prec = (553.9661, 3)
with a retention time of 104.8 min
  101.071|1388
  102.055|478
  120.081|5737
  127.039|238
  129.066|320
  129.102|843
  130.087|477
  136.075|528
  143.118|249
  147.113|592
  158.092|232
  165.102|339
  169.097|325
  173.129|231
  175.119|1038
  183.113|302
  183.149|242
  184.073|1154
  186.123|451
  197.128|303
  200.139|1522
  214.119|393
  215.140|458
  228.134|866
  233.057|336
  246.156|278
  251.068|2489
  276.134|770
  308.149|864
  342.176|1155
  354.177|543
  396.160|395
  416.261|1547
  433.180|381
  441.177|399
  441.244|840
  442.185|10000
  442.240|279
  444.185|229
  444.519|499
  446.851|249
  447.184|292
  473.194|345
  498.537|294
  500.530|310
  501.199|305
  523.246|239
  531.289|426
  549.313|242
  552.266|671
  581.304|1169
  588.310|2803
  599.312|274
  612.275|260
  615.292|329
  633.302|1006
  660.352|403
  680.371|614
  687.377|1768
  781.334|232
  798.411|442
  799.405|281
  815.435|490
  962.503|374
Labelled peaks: 175.119 is y1, 246.156 is y2, 416.261 is y4, 531.289 is y5, 588.310 is y6, 687.377 is y7, 815.435 is y8, 962.503 is y9, 129.066 is b1, 228.134 is b2, 342.176 is b3, 441.244 is b4, 599.312 is b6, 158.092 is y1-NH3, 798.411 is y8-NH3, 581.304 is b6-H2O, 680.371 is b7-H2O, 101.071 is a1, 200.139 is a2, 186.123 is VN-CO internal, 214.119 is VN internal, 276.134 is FQ internal, 120.081 is Imm-F
Hits:
#1 (+57.02)-AVNVGTVFQVGDGIAR	0.90
Modified residues: carbamidomethylation on the N-terminus | Chemical formula: C72H118N22O23 | Monoisotopic mass: 1658.8740 Da | Explained intensity: 47% | Backbone bonds with an ion: 13 of 15 | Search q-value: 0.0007 | Order taken from the database: G5-T6, G13-I14

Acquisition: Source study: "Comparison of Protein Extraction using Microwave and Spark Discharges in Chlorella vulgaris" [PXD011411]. In terms of species, the sample is from Chlorella vulgaris. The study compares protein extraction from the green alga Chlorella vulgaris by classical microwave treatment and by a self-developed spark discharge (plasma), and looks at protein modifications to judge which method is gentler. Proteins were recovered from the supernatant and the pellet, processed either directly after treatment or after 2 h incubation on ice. Conditions of this sample: material: whole cells; treatment: spark discharge; extract: pellet; time: directly processed. Peptides were produced with trypsin as the protease. The measurements used Q Exactive as the mass spectrometer and HCD for fragmentation.